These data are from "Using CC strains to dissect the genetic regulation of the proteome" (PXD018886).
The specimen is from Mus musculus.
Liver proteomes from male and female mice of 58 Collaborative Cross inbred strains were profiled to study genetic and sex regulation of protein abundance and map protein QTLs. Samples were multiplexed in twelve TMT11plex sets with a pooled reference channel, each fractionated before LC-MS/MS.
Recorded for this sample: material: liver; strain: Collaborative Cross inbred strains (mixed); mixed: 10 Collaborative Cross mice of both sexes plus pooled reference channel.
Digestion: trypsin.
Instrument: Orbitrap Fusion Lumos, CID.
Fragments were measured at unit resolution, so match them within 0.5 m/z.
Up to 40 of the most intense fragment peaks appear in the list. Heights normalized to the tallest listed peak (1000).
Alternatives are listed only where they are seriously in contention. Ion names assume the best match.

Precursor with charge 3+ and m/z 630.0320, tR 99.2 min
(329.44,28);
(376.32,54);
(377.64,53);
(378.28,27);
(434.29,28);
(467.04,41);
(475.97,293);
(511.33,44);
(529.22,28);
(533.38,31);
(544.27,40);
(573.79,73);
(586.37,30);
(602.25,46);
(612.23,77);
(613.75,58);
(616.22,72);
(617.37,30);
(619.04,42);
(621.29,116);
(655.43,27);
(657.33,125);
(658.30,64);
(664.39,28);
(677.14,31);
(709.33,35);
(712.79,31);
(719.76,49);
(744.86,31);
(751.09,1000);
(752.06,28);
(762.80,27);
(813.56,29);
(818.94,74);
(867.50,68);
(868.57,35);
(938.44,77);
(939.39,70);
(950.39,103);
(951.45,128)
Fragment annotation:
  950.39 y8+
  475.97 y8++
  511.33 y9++ +A
  544.27 b2+ +(tmt)-WQ
  657.33 b3+ +L
  867.50 b5+ +PL
  938.44 b6+ +A
  658.30 b3+ isotope
  868.57 b5+ isotope
Candidate peptides:
* (tmt)-WQLPLAPVFRPTPH | 0.99
Modified residues: a TMT 6/10/11-plex tag on the N-terminus
Intensity explained: 26%
Bond coverage: 4 of 13
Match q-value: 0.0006
Protein match: Folylpolyglutamate synthase, mitochondrial (Fpgs, P48760)
Protein positions: 337-350
Species: Mus musculus
Precursor neutral mass: 1887.074 Da
Peptide ends: one end was not made by the enzyme
Order not shown by the fragments: W1-Q2, P4-L5, P7-H14